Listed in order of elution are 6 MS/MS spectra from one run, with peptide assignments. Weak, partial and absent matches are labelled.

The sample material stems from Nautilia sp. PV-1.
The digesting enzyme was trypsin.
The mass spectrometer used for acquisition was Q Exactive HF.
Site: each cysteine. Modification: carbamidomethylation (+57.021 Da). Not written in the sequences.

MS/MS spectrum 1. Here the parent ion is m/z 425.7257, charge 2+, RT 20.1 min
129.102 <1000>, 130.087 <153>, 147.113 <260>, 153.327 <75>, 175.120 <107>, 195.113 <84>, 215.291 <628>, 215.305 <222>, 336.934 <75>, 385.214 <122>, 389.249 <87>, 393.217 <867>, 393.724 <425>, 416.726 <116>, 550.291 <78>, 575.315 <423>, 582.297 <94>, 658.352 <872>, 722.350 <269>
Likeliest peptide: KM(ox)ADTIR
Confidence in the match: 90%
Modifications: oxidation on M2; Explained intensity: 31%; Protein: Transketolase (tkt, B9L6S7)
Matched peaks: 175.120 y1 | 389.249 y3 | 416.726 prec-18^2 | 575.315 y5 | 658.352 y6-64 | 722.350 y6

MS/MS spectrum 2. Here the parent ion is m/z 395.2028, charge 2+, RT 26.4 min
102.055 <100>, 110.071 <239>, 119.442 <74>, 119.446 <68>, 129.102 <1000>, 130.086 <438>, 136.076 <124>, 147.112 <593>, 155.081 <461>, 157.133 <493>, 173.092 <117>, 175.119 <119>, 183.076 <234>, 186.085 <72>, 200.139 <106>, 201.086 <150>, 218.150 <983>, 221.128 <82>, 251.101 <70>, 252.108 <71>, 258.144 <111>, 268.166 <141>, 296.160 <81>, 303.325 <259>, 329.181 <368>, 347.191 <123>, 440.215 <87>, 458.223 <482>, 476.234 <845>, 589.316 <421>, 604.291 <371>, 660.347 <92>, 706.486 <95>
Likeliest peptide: EAIEEAK
Confidence in the match: 75%
Other candidates: EALEEAK (prob. 25%)
Matched peaks, assuming the first: 102.055 a1 | 129.102 y1-18 | 130.086 y1-17 | 147.112 y1 | 173.092 a2 | 183.076 b2-18 | 200.139 y2-18 | 201.086 b2 | 218.150 y2 | 296.160 b3-18 | 329.181 y3-18 | 347.191 y3 | 458.223 y4-18 | 476.234 y4 | 589.316 y5

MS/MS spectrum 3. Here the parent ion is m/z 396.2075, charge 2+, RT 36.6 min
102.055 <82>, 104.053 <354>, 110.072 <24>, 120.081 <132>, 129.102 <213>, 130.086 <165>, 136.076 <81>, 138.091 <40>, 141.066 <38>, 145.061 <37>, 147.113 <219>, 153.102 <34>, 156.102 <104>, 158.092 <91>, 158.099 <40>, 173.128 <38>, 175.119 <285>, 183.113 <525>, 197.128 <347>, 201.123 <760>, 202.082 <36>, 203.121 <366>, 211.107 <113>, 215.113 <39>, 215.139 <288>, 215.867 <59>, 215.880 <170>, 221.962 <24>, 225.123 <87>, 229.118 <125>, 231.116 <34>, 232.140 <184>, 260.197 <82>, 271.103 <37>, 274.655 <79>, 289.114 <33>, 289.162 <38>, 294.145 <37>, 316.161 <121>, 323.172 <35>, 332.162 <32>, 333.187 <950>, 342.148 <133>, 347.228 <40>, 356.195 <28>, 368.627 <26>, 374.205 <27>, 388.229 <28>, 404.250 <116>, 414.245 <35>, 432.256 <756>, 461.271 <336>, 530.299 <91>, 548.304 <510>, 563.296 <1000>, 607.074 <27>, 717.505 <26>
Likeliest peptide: EVMVTGR
Confidence in the match: 95%
Modifications: none; Explained intensity: 56%; Protein: 4-hydroxy-tetrahydrodipicolinate reductase (dapB, B9L6C6)
Matched peaks: 102.055 a1 | 104.053 imm. M | 158.092 y1-17 | 175.119 y1 | 201.123 a2 | 203.121 int. VM-28 | 211.107 b2-18 | 215.113 y2-17 | 229.118 b2 | 231.116 int. VM | 232.140 y2 | 316.161 y3-17 | 323.172 y6-17^2 | 332.162 a3 | 333.187 y3 | 342.148 b3-18 | 414.245 y4-18 | 432.256 y4 | 563.296 y5

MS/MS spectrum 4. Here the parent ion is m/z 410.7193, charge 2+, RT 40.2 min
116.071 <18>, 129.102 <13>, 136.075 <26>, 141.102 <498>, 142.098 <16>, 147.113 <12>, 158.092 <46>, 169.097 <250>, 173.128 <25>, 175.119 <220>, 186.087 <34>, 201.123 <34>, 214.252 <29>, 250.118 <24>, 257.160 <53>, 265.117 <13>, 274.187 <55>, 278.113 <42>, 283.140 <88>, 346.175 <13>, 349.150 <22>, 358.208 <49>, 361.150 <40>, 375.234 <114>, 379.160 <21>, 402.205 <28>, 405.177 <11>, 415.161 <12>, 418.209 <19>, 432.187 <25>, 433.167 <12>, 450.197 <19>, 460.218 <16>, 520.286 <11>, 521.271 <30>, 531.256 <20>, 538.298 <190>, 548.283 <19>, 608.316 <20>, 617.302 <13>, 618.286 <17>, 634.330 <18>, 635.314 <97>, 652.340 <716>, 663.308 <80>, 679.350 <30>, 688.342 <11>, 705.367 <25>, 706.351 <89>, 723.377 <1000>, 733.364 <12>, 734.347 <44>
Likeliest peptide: unidentified

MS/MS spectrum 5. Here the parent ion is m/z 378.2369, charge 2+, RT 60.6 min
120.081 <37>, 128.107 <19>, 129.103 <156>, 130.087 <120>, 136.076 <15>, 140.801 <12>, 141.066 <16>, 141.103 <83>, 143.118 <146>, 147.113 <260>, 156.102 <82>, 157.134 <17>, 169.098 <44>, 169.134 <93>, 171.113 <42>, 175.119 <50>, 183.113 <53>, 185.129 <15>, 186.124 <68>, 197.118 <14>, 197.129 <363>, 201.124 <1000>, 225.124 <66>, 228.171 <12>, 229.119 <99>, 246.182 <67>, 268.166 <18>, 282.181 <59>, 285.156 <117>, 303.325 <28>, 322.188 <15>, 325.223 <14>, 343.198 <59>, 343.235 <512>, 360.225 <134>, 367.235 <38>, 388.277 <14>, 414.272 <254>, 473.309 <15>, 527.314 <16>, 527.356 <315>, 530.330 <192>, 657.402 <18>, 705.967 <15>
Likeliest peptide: DIIAPVK
Confidence in the match: 90%
Modifications: none; Explained intensity: 73%; Protein: Hydrolase (NAMH_1022, B9L9W4)
Matched peaks: 129.103 y1-18 | 130.087 y1-17 | 141.103 int. AP-28 | 147.113 y1 | 157.134 int. IA-28 | 169.098 int. AP | 169.134 int. PV-28 | 185.129 int. IA | 197.129 int. PV | 201.124 a2 | 228.171 y2-18 | 229.119 b2 | 246.182 y2 | 268.166 int. APV | 282.181 int. IAP | 325.223 y3-18 | 343.235 y3 | 414.272 y4 | 527.356 y5

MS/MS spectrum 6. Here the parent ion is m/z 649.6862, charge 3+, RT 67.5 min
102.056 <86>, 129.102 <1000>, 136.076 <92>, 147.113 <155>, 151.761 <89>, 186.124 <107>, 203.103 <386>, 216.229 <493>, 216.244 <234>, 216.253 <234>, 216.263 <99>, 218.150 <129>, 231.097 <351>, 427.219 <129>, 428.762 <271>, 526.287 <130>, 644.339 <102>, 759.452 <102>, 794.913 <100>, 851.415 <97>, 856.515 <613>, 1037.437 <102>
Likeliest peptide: KYVQEEGKEPSLEVIAK
Confidence in the match: 90%
Modifications: none; Explained intensity: 51%; Protein: RNA polymerase sigma factor SigA (sigA, B9L8S3)
Matched peaks: 102.056 imm. E | 129.102 y1-18 | 136.076 imm. Y | 147.113 y1 | 218.150 y2 | 427.219 int. EPSL | 428.762 y8^2 | 526.287 int. PSLEV | 856.515 y8